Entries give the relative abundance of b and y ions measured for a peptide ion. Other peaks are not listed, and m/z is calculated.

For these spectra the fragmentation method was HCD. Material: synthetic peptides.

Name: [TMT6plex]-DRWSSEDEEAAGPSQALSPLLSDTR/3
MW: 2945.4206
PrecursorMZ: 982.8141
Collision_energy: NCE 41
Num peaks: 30
175.119 20 y1
251.153 3 b2^2
276.167 100 y2
345.197 12 b1
391.194 2 y3
478.226 5 y4
495.746 4 b6^2
501.298 5 b2
553.259 49 b7^2
591.310 8 y5
617.781 22 b8^2
682.302 37 b9^2
704.394 4 y6
717.820 15 b10^2
753.339 7 b11^2
781.850 10 b12^2
801.446 25 y7
873.892 3 b14^2
888.479 19 y8
937.921 2 b15^2
990.484 3 b6
1001.563 13 y9
1072.600 8 y10
1105.511 13 b7
1234.554 4 b8
1287.690 3 y12
1363.596 6 b9
1384.743 3 y13
1441.765 2 y14
1562.692 3 b12

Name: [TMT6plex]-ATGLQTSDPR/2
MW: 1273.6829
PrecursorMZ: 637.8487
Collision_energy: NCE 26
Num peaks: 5
175.119 1 y1
272.172 100 y2
301.207 1 b1
700.419 1 b5
1003.526 87 b8

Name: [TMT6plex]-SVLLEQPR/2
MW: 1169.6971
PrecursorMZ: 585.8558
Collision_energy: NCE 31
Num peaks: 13
175.119 16 y1
272.172 31 y2
317.202 32 b1
400.230 71 y3
416.271 33 b2
529.273 11 y4
529.355 50 b3
642.357 10 y5
755.441 30 y6
771.481 100 b5
854.509 26 y7
899.540 67 b6
996.593 7 b7

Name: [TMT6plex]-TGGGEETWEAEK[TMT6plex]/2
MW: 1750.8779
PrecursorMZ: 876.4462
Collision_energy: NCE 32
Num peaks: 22
331.218 46 b1
376.276 100 y1
388.239 18 b2
445.261 14 b3
502.282 10 b4
505.318 38 y2
576.355 81 y3
631.325 32 b5
705.398 34 y4
760.367 42 b6
861.415 33 b7
891.477 26 y5
992.525 26 y6
1047.495 16 b8
1121.568 14 y7
1176.537 36 b9
1247.574 16 b10
1250.610 4 y8
1307.632 6 y9
1364.653 7 y10
1376.617 25 b11
1421.675 21 y11

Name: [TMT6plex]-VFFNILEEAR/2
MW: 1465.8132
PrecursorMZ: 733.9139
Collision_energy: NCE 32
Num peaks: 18
175.119 41 y1
246.156 100 y2
329.239 71 b1
375.199 28 y3
476.307 26 b2
504.241 6 y4
617.325 9 y5
623.375 14 b3
730.409 6 y6
737.418 32 b4
844.452 12 y7
850.502 37 b5
963.586 18 b6
991.521 17 y8
1092.629 22 b7
1138.589 52 y9
1221.672 28 b8
1292.709 8 b9

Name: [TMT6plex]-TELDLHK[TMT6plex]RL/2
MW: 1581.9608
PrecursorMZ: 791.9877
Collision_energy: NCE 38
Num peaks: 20
288.203 8 y2
331.218 22 b1
391.764 10 y4^2
448.306 45 y5^2
460.260 30 b2
505.819 8 y6^2
562.361 7 y7^2
573.345 11 b3
645.461 13 y3
648.390 7 b7^2
688.371 100 b4
726.440 32 b8^2
782.520 27 y4
801.456 17 b5
895.604 79 y5
938.514 9 b6
1010.631 15 y6
1123.715 20 y7
1252.757 13 y8
1295.772 6 b7

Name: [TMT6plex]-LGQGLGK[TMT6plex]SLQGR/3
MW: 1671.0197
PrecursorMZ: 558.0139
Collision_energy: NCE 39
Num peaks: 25
175.119 67 y1
232.140 27 y2
343.254 57 b1
360.199 19 y3
400.276 29 b2
459.290 6 y6^2
473.283 13 y4
487.801 22 y7^2
528.334 29 b3
544.343 17 y8^2
556.863 52 b7^2
560.315 24 y5
572.854 35 y9^2
585.356 68 b4
600.379 70 b8^2
636.883 13 y10^2
656.921 40 b9^2
665.394 100 y11^2
698.440 13 b5
720.951 27 b10^2
749.461 49 b11^2
755.461 8 b6
974.594 6 y7
1144.700 5 y9
1329.780 3 y11

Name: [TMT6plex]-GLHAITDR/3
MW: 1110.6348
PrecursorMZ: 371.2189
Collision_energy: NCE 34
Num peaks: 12
175.119 47 y1
269.171 74 b3^2
287.192 34 b1
290.146 4 y2
304.690 11 b4^2
356.690 5 y6^2
391.194 33 y3
400.276 100 b2
504.278 25 y4
537.335 10 b3
575.315 26 y5
608.372 3 b4